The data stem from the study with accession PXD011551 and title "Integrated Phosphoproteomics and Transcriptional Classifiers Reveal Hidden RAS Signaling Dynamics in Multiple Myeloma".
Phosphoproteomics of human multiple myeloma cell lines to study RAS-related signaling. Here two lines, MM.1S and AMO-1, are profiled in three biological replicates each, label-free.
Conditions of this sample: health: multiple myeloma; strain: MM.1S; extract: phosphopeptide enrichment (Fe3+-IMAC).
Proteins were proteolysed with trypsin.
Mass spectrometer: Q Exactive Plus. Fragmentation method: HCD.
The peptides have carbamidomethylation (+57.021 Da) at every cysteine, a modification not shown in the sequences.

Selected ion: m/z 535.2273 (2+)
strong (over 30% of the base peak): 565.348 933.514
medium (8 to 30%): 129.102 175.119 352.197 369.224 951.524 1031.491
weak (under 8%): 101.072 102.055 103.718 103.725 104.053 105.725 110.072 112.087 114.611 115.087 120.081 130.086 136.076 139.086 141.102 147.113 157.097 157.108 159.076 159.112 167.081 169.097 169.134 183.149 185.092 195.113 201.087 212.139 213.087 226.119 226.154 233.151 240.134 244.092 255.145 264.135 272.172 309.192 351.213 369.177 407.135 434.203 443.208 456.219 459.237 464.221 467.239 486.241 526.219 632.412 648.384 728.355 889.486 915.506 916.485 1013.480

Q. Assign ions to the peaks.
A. y1 at 175.119, y2 at 272.172, y3 at 369.224, y5 at 565.348, y1-H2O at 157.108, y2-NH3 at 255.145, y3-H2O at 351.213, y3-NH3 at 352.197, y6-H3PO4 at 648.384, y6-H2O at 728.355, b3-H3PO4 at 226.119, b4-H3PO4 at 407.135, precursor-H3PO4++ at 486.241, precursor-H2O++ at 526.219, imm R-NH3 at 112.087

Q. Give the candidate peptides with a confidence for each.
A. AT(ph)AT(ph)PVPPR [99%]

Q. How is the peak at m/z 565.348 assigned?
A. Peak m/z 565.348 -> y5: the last 5 residues (PVPPR), charge 1+.

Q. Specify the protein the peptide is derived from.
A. Lamin-B1 (LMNB1, P20700), residues 2 to 10.